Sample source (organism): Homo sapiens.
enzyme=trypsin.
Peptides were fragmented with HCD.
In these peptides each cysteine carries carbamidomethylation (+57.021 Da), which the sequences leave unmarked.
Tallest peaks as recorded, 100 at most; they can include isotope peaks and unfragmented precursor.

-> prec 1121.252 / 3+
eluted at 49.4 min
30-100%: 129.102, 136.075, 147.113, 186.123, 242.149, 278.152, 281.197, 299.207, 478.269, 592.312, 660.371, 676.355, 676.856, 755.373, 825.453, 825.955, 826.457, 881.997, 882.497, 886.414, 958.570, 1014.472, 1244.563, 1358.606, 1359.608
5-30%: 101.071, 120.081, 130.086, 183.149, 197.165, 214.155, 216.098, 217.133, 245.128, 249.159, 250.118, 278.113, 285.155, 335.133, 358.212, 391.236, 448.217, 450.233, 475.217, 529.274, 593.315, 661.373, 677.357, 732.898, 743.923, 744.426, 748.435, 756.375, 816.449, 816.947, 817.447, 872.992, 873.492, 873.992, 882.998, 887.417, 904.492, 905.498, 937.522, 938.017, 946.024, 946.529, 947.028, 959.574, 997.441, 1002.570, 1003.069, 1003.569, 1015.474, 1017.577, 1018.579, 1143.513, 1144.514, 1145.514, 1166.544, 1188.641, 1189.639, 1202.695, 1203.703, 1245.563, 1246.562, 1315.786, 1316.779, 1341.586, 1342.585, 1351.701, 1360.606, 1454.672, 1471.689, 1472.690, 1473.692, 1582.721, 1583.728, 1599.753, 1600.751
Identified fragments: 101.071 Imm-Q | 120.081 Imm-F | 129.102 y1-H2O | 130.086 y1-NH3 | 136.075 Imm-Y | 147.113 y1 | 186.123 b2 | 214.155 LQ-CO internal | 216.098 NT internal | 217.133 PF-CO internal | 242.149 LQ internal | 245.128 PF internal | 250.118 NY-CO internal | 278.113 NY internal | 278.152 y2 | 281.197 b3-H2O | 285.155 IGN internal | 299.207 b3 | 335.133 GNY internal | 358.212 LPF internal | 391.236 y3 | 448.217 IGNY internal | 450.233 PPGPT internal | 478.269 y4 | 529.274 PFIGN internal | 592.312 y5 | 593.315 y5 iso1 | 743.923 b15++ | 744.426 b15++ iso1 | 748.435 b8 | 755.373 y6 | 756.375 y6 iso1 | 816.449 b16-H2O++ | 816.947 b16-NH3++ | 817.447 b16-NH3++ iso1 | 825.453 b16++ | 825.955 b16++ iso1 | 826.457 b16++ iso2 | 872.992 b17-H2O++ | 873.492 b17-H2O++ iso1 | 873.992 b17-H2O++ iso2 | 881.997 b17++ | 882.497 b17++ iso1 | 882.998 b17++ iso2 | 886.414 y7 | 887.417 y7 iso1 | 937.522 b18-NH3++ | 938.017 b18-NH3++ iso1 | 946.024 b18++ | 946.529 b18++ iso1 | 947.028 b18++ iso2 | 958.570 b10 | 959.574 b10 iso1 | 997.441 y8-NH3 | 1002.570 b19++ | 1003.069 b19++ iso1 | 1003.569 b19++ iso2 | 1014.472 y8 | 1015.474 y8 iso1 | 1143.513 y9 | 1144.514 y9 iso1 | 1145.514 y9 iso2 | 1202.695 b12 | 1203.703 b12 iso1 | 1244.563 y10 | 1245.563 y10 iso1 | 1246.562 y10 iso2 | 1315.786 b13 | 1316.779 b13 iso1 | 1341.586 y11-NH3 | 1342.585 y11-NH3 iso1 | 1358.606 y11 | 1359.608 y11 iso1 | 1360.606 y11 iso2 | 1454.672 y12-NH3 | 1471.689 y12 | 1472.690 y12 iso1 | 1473.692 y12 iso2 | 1582.721 y13-NH3 | 1583.728 y13-NH3 iso1 | 1599.753 y13 | 1600.751 y13 iso1
Shortlist:
- GKLPPGPTPLPFIGNYLQLNTEQMYNSLMK	firm
Mods: none; Formula: C154H241N37O43S2; Calculated mass: 3360.7250 Da; Neutral mass: 3360.734 Da